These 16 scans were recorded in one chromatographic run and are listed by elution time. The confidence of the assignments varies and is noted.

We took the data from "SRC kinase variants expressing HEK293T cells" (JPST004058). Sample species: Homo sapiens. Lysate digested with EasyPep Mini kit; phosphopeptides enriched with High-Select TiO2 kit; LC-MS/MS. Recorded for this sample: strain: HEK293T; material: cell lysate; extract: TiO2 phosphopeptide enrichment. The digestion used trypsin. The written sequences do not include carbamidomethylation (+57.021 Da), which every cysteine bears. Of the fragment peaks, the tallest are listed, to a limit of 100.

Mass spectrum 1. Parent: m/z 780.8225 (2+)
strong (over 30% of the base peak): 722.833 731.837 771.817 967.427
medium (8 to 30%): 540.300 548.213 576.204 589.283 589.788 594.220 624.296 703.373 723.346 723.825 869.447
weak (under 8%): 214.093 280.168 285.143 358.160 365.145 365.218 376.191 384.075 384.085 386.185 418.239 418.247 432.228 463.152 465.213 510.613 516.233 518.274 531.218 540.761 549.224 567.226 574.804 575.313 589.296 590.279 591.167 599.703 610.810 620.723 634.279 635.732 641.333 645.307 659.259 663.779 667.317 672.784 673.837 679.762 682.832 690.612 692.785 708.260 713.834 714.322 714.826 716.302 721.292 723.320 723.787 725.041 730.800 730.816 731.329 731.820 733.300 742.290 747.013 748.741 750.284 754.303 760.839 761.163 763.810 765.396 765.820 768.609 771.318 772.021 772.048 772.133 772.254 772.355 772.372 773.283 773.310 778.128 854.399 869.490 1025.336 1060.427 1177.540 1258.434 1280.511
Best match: ESS(+79.97)PIPS(+79.97)PTSDRK (90%) / ES(+79.97)SPIPS(+79.97)PTSDRK (5%)
Positional isomers that this scan does not fully resolve.
Labelled peaks (first sequence): 384.09 = b3 | 418.24 = y3 | 540.30 = y10-98(2+) | 540.76 = y9(2+) | 576.20 = b5-18 | 589.28 = y10(2+) | 589.30 = y5-17 | 594.22 = b5 | 663.78 = y11-18(2+) | 667.32 = y12-98(2+) | 672.78 = y11(2+) | 703.37 = y6 | 716.30 = y12(2+) | 731.84 = prec-98(2+) | 771.82 = prec-18(2+) | 869.45 = y8-98 | 967.43 = y8 | 1258.43 = b11

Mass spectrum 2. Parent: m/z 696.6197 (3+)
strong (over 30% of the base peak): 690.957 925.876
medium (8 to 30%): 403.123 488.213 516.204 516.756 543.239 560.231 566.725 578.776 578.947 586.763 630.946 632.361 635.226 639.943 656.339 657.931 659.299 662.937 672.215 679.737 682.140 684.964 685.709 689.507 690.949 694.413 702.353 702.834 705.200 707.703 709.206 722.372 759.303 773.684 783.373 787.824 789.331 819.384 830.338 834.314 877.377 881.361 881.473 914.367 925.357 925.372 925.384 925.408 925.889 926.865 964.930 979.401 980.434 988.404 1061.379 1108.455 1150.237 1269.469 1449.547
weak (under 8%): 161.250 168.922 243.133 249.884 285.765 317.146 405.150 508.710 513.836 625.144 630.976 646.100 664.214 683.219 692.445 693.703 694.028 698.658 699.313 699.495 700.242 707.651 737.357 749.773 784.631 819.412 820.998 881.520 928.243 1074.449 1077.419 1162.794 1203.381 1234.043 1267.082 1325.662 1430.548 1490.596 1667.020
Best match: THSGEKPY(+79.97)ECYICHAR (90%)
Labelled peaks: 543.24 = y4 | 635.23 = b10(2+) | 656.34 = y5 | 662.94 = y15(3+) | 690.95 = prec-17(3+) | 737.36 = b7 | 819.38 = y6 | 925.37 = y14(2+) | 979.40 = y7 | 1108.46 = y8 | 1269.47 = b10 | 1430.55 = y10-18

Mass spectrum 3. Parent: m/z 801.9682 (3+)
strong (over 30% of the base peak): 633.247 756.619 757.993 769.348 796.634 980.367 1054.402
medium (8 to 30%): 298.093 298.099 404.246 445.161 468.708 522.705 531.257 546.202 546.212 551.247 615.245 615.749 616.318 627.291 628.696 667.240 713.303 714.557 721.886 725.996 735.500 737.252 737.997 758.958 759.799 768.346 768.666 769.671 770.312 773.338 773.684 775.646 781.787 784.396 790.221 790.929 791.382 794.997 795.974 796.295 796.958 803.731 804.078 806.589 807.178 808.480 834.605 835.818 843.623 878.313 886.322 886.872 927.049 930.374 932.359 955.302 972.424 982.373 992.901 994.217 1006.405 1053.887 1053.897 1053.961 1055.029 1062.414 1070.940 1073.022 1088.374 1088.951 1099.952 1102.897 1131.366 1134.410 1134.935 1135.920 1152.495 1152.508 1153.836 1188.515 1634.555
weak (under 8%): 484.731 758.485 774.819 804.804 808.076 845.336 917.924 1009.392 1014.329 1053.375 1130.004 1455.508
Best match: HCFTSPDY(+79.97)QQQCHEMAER (90%)
Labelled peaks: 298.10 = b2 | 445.16 = b3 | 546.21 = b4 | 615.25 = b5-18 | 633.25 = b5 | 795.97 = prec-18(3+) | 796.30 = prec-17(3+) | 845.34 = b7 | 886.32 = y13(2+) | 932.36 = y7 | 980.37 = y15(2+) | 1053.90 = y16(2+) | 1088.37 = b8 | 1455.51 = b11-17

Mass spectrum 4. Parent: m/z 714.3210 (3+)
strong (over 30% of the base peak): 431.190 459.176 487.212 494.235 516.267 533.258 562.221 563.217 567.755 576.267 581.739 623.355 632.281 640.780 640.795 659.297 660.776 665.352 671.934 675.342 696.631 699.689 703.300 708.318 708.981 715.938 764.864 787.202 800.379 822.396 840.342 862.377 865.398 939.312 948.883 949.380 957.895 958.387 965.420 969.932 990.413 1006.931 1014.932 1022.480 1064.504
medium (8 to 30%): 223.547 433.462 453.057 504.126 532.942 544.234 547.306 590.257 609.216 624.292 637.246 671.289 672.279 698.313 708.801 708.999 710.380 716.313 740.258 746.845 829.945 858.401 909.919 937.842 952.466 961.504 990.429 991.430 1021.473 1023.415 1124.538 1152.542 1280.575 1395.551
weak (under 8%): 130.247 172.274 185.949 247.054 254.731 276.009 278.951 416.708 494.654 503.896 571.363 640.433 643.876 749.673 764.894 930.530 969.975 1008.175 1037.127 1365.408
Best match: LLEAHEEQNSEAY(+79.97)TEAVK (90%)
Labelled peaks: 431.19 = y7(2+) | 547.31 = y5 | 567.76 = b10-17(2+) | 576.27 = b10(2+) | 632.28 = b11-17(2+) | 640.80 = b11(2+) | 675.34 = b6-18 | 708.32 = prec-18(3+) | 822.40 = b7 | 948.88 = y16-18(2+) | 949.38 = y16-17(2+) | 957.90 = y16(2+) | 990.41 = y8 | 1064.50 = b9 | 1280.58 = b11

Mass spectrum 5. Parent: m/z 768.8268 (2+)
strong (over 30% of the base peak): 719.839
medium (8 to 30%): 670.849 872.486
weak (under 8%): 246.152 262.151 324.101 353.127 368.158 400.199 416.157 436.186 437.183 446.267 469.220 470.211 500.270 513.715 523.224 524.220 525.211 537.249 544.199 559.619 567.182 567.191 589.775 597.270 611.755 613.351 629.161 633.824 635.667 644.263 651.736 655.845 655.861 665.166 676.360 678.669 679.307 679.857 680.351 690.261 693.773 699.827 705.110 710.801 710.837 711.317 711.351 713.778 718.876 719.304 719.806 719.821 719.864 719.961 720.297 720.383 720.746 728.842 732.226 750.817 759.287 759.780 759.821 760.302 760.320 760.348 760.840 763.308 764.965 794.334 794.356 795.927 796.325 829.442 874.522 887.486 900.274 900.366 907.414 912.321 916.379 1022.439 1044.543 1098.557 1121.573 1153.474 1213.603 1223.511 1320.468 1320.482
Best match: S(+79.97)RSSS(+79.97)PVTELASR (50%) / SRSS(+79.97)S(+79.97)PVTELASR (15%) / SRS(+79.97)SS(+79.97)PVTELASR (15%) / S(+79.97)RS(+79.97)SSPVTELASR (5%)
Positional isomers that this scan does not fully resolve.
Labelled peaks (first sequence): 262.15 = y2 | 324.10 = b2 | 400.20 = b4-98 | 446.27 = y4 | 567.19 = b5-98 | 665.17 = b5 | 676.36 = y6 | 719.84 = prec-98(2+) | 759.82 = prec-18(2+) | 760.32 = prec-17(2+) | 763.31 = b7-98 | 872.49 = y8 | 1022.44 = y9-17

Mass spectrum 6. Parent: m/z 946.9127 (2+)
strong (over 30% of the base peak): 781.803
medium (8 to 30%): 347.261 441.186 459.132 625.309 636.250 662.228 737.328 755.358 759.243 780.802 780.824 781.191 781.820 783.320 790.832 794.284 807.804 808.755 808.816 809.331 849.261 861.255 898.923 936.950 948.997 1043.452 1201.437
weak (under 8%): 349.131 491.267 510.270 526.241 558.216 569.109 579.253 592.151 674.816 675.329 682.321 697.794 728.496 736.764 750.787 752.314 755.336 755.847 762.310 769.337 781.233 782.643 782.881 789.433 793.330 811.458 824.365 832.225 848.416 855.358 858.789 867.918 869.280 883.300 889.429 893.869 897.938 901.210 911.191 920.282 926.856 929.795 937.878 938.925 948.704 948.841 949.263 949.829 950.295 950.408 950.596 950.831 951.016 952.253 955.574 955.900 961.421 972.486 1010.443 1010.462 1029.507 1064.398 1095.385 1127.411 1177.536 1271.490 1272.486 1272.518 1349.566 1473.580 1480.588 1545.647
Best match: LAEQAERY(+79.97)DDMAAAMK (85%) / something unlisted (15%)
Labelled peaks: 491.27 = y5 | 636.25 = b10(2+) | 737.33 = y7 | 781.80 = y13-17(2+) | 1095.39 = y9 | 1271.49 = b10 | 1272.49 = b10 M+1 | 1473.58 = b12

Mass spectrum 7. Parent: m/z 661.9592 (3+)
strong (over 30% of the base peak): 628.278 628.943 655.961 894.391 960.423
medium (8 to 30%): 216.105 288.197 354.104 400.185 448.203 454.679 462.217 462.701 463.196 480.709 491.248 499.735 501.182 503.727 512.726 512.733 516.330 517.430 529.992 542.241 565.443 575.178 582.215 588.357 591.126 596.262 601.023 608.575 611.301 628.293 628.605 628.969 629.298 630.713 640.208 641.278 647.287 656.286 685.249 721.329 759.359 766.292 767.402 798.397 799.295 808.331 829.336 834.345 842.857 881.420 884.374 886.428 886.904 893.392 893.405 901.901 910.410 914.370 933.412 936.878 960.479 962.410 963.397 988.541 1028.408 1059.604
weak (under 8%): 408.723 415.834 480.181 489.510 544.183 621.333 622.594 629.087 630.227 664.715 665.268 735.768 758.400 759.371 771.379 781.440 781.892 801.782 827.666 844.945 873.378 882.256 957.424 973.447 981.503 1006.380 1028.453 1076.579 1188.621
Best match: TPTY(+79.97)REPVSDY(+79.97)QVLR (90%)
Labelled peaks: 454.68 = b7-17(2+) | 463.20 = b7(2+) | 480.71 = y7(2+) | 501.18 = TY(+79.97)R internal | 503.73 = b8-18(2+) | 512.73 = b8(2+) | 628.28 = y14(3+) | 629.30 = prec-98(3+) | 630.23 = TY(+79.97)RE internal | 655.96 = prec-18(3+) | 656.29 = prec-17(3+) | 799.30 = b12(2+) | 834.35 = y12-17(2+) | 842.86 = y12(2+) | 873.38 = y6 | 884.37 = y13-18(2+) | 893.39 = y13(2+) | 933.41 = y14-17(2+) | 960.42 = y7

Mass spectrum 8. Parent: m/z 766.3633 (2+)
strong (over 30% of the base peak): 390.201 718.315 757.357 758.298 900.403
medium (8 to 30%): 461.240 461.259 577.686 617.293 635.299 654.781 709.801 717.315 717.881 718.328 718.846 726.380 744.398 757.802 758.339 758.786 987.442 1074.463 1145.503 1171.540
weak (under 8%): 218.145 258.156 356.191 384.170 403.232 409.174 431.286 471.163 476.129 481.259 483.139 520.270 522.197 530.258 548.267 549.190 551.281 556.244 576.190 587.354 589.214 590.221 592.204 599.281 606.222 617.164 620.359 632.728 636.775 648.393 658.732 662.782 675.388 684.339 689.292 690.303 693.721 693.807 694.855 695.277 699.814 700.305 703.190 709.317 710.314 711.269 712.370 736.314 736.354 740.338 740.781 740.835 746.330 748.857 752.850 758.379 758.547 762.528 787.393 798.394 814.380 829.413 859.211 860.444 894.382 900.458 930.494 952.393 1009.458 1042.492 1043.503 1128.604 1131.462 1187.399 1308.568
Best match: RTTY(+79.97)LVLDEADR (80%) / RTT(+79.97)YLVLDEADR (5%) / something unlisted (15%)
Positional isomers that this scan does not fully resolve.
Labelled peaks (first sequence): 258.16 = b2 | 718.33 = y6 | 757.36 = prec-18(2+) | 814.38 = b6 | 930.49 = y8 | 1042.49 = b8 | 1043.50 = b8 M+1 | 1171.54 = b9

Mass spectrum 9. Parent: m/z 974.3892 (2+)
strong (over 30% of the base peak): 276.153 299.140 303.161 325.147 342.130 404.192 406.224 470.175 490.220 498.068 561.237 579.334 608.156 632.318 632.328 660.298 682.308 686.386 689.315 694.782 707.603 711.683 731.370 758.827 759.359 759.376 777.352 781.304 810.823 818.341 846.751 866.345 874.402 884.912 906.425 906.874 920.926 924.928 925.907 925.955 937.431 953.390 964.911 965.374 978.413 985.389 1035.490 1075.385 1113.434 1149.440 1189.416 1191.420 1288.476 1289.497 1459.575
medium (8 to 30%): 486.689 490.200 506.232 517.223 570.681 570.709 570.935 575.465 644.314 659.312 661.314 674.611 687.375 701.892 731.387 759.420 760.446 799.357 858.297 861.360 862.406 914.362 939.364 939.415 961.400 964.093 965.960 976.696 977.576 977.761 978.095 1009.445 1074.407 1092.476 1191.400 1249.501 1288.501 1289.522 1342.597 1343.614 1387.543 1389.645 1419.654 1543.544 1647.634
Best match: YYYAVVDCDS(+79.97)PETASK (99%)
Labelled peaks: 299.14 = a2 | 406.22 = y4 | 490.20 = b3 | 561.24 = b4 | 632.33 = y6 | 660.30 = b5 | 759.38 = b6 | 781.30 = y7-18 | 874.40 = b7 | 914.36 = y8 | 965.37 = prec-18(2+) | 1149.44 = b9 | 1189.42 = y10 | 1288.48 = y11 | 1387.54 = y12

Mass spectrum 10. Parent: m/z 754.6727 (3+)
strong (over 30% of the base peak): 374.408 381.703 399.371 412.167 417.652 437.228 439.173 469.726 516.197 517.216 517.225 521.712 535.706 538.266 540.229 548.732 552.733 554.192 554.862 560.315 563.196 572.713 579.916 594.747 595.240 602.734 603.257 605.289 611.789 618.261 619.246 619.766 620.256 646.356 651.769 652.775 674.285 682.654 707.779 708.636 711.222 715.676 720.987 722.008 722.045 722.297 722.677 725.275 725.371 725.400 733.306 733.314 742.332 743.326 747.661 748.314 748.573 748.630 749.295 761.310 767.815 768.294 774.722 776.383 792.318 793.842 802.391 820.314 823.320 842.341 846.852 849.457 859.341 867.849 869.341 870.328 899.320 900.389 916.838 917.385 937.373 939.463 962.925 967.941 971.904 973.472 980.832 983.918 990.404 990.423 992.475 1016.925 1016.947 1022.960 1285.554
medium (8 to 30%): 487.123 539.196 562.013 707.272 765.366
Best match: TKGDDT(+79.97)DTRDDISILATGCK (75%) / TKGDDTDT(+79.97)RDDISILATGCK (10%) / something unlisted (15%)
Positional isomers that this scan does not fully resolve.
Labelled peaks (first sequence): 517.23 = b5 | 535.71 = b9(2+) | 707.27 = b12(2+) | 720.99 = y19(3+) | 722.01 = prec-98(3+) | 725.37 = y13(2+) | 849.46 = y8 | 967.94 = y18-98(2+) | 1016.93 = y18(2+)

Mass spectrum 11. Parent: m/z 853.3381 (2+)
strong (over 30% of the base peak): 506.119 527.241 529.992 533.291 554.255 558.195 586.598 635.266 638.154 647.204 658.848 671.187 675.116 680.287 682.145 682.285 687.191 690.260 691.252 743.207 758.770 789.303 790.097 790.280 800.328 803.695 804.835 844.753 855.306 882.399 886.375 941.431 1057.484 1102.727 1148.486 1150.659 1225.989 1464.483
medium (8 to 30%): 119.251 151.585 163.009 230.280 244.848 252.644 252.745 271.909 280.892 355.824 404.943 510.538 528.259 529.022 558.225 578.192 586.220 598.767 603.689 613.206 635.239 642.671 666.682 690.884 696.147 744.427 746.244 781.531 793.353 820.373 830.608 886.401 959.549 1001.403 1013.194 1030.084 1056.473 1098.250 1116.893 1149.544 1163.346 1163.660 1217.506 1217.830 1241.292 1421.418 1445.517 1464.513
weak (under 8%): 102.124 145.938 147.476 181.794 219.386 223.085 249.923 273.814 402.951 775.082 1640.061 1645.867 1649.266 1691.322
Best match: GAVY(+79.97)SFDPVGSY(+79.97)QR (80%) / GAVYS(+79.97)FDPVGSY(+79.97)QR (10%)
Positional isomers that this scan does not fully resolve.
Labelled peaks (first sequence): 558.20 = b5 | 690.26 = y5 | 789.30 = y12(2+) | 886.38 = y7 | 1001.40 = y8 | 1148.49 = y9 | 1217.51 = y10-18

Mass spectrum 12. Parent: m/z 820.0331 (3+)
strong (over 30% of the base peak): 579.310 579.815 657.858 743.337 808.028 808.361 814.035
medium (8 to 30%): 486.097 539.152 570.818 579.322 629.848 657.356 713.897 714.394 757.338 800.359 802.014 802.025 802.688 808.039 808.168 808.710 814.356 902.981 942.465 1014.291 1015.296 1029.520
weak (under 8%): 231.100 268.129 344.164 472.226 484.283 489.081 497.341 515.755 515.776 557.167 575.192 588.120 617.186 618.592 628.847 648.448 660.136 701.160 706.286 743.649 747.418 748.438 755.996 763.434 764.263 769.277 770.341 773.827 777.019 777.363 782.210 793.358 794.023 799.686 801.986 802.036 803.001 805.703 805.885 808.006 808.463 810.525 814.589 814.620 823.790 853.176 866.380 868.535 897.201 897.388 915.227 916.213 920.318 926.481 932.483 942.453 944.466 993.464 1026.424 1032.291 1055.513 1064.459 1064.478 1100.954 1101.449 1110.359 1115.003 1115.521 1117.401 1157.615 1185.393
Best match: ETTY(+79.97)Y(+79.97)DVLGVKPNATQEELK (85%) / something unlisted (15%)
Labelled peaks: 231.10 = b2 | 557.17 = b4-18 | 579.31 = y10(2+) | 579.82 = y10(2+) M+1 | 628.85 = y11(2+) | 657.36 = y12(2+) | 701.16 = Y(+79.97)Y(+79.97)DV internal | 706.29 = b11-18(2+) | 713.90 = y13(2+) | 743.34 = y18(3+) | 763.43 = y14(2+) | 777.02 = y19(3+) | 814.04 = prec-18(3+) | 814.36 = prec-17(3+) | 915.23 = b6-18 | 942.47 = y16(2+) | 1014.29 = b7-18 | 1015.30 = b7-18 M+1 | 1026.42 = b17-18(2+) | 1029.52 = y9 | 1032.29 = b7 | 1157.62 = y10

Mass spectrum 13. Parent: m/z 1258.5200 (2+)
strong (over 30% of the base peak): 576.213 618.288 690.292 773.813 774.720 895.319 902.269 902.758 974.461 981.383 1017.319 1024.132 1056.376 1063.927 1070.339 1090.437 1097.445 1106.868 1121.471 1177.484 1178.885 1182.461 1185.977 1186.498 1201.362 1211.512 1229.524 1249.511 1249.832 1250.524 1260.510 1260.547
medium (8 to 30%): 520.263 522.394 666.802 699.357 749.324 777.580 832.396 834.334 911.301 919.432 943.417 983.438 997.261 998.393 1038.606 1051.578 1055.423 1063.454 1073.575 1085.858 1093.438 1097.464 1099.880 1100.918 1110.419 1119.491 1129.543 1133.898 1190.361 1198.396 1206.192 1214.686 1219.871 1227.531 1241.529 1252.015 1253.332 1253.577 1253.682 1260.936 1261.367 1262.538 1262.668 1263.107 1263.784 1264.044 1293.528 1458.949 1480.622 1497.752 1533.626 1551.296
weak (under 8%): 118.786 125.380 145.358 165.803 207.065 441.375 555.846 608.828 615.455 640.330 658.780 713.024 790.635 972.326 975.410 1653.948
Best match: FMIQGGDFSNQNGTGGESIY(+79.97)GEK (90%)
Labelled peaks: 520.26 = b4 | 576.21 = y4 | 749.32 = b7 | 983.44 = b9 | 1097.46 = b10 | 1119.49 = y21(2+) | 1177.48 = y11 | 1249.51 = prec-18(2+) | 1480.62 = b14-17 | 1533.63 = y14

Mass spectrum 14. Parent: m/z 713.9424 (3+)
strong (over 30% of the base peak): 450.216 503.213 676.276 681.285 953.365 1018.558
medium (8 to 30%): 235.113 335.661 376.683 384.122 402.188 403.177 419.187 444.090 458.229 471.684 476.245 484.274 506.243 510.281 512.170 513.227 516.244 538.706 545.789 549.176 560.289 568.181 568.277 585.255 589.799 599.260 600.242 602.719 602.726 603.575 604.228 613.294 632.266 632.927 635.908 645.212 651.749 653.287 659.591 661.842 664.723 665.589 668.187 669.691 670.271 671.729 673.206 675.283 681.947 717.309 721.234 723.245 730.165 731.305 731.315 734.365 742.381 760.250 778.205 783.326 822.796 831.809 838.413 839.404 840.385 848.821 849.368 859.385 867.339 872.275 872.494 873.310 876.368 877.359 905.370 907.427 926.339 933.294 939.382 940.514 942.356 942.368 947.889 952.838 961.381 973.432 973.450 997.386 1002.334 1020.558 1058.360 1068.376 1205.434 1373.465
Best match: FSGWY(+79.97)DADLS(+79.97)PAGHEEAK (98%)
Labelled peaks: 335.66 = y6(2+) | 458.23 = y4-18 | 503.21 = y9(2+) | 568.28 = y11-98(2+) | 613.29 = y5 | 635.91 = y16(3+) | 653.29 = y6-17 | 681.29 = prec-98(3+) | 721.23 = b5 | 822.80 = y14-18(2+) | 831.81 = y14(2+) | 838.41 = y8 | 907.43 = y9-98 | 947.89 = y17-98(2+) | 952.84 = b16-18(2+) | 953.37 = y16(2+)

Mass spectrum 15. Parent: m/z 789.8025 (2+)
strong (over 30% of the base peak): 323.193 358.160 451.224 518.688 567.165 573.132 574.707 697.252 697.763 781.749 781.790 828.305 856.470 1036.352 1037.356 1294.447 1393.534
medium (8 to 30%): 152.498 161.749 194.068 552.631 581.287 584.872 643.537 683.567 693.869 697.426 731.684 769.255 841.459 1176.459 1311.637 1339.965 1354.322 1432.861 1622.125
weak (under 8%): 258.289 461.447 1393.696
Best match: NAVEEY(+79.97)VY(+79.97)EFR (75%) / something unlisted (25%)
Labelled peaks: 358.16 = VEE internal | 451.22 = y3 | 518.69 = y6(2+) | 697.25 = y9(2+) | 769.26 = b6-17 | 1036.35 = y6 | 1294.45 = y8 | 1393.53 = y9

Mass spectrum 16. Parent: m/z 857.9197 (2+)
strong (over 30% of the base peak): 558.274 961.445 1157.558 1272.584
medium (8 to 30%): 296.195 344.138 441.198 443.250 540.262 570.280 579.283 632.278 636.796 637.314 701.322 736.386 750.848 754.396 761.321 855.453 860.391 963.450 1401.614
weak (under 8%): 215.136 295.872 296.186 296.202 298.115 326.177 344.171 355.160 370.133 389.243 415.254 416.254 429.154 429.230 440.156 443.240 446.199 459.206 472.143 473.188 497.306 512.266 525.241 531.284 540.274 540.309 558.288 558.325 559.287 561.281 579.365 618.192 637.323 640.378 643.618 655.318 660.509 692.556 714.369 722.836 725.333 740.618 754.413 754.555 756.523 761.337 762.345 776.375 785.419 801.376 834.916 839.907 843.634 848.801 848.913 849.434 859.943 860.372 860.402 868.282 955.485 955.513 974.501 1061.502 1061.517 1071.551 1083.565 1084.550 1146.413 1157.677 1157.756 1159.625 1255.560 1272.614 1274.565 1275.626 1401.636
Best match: LTVEDPVTVEY(+79.97)ITR (99%)
Labelled peaks: 215.14 = b2 | 296.20 = b3-18 | 389.24 = y3 | 415.25 = a4 | 441.20 = VEDP internal | 443.25 = b4 | 540.26 = b5-18 | 558.27 = b5 | 570.28 = y9-18(2+) | 579.28 = y9(2+) | 632.28 = y4 | 636.80 = y10(2+) | 637.32 = b6-18 | 655.32 = b6 | 701.32 = y11(2+) | 736.39 = b7-18 | 750.85 = y12(2+) | 754.40 = b7 | 761.32 = y5 | 801.38 = y13(2+) | 848.91 = prec-18(2+) | 855.45 = b8 | 860.39 = y6 | 961.45 = y7 | 1083.57 = b10 | 1157.56 = y9 | 1255.56 = y10-17 | 1272.58 = y10 | 1401.64 = y11